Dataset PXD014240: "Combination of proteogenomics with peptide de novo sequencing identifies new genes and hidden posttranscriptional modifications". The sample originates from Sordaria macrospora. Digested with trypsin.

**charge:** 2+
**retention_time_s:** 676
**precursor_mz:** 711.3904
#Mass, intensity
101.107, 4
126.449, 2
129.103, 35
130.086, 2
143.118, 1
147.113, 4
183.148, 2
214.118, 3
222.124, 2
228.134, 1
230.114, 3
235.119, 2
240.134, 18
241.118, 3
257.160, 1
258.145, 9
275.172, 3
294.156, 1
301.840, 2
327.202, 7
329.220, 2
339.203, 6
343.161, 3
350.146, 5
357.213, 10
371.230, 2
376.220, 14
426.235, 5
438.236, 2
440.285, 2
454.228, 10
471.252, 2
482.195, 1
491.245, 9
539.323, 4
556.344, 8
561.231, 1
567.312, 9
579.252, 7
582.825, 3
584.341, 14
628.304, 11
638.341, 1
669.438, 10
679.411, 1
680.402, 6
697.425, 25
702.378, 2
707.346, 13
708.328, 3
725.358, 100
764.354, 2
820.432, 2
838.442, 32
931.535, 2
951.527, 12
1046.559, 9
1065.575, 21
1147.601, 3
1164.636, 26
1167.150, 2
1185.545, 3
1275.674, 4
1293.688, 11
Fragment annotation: [(101.107, "a1"), (129.103, "y1-H2O"), (130.086, "y1-NH3"), (147.113, "y1"), (214.118, "internal VN"), (228.134, "internal NI"), (230.114, "internal TQ"), (235.119, "internal PH"), (240.134, "b2-H2O"), (241.118, "b2-NH3"), (257.160, "y2-H2O"), (258.145, "b2"), (275.172, "y2"), (327.202, "internal VNI"), (329.220, "a3"), (339.203, "b3-H2O"), (343.161, "internal EVN"), (350.146, "internal PHD"), (357.213, "b3"), (376.220, "y3"), (440.285, "internal VNIL"), (454.228, "b4-NH3"), (471.252, "b4"), (491.245, "y4"), (556.344, "a5"), (567.312, "b5-NH3"), (579.252, "internal PHDTQ"), (582.825, "y10(2+)"), (584.341, "b5"), (628.304, "y5"), (638.341, "b11(2+)"), (679.411, "b6-H2O"), (680.402, "b6-NH3"), (697.425, "b6"), (702.378, "precursor-H2O(2+)"), (707.346, "y6-H2O"), (708.328, "y6-NH3"), (725.358, "y6"), (820.432, "y7-H2O"), (838.442, "y7"), (931.535, "b8"), (951.527, "y8"), (1046.559, "b9"), (1065.575, "y9"), (1147.601, "b10"), (1164.636, "y10"), (1275.674, "b11"), (1293.688, "y11")]
Candidate: KEVNILPHDTQK
Match confidence: 99%
Modified residues: none
Matched intensity: 92%
Backbone bonds with an ion: 11 of 11
Protein: Conidiation-specific protein 6 (SMACR_05208, A0A8S8ZSI3)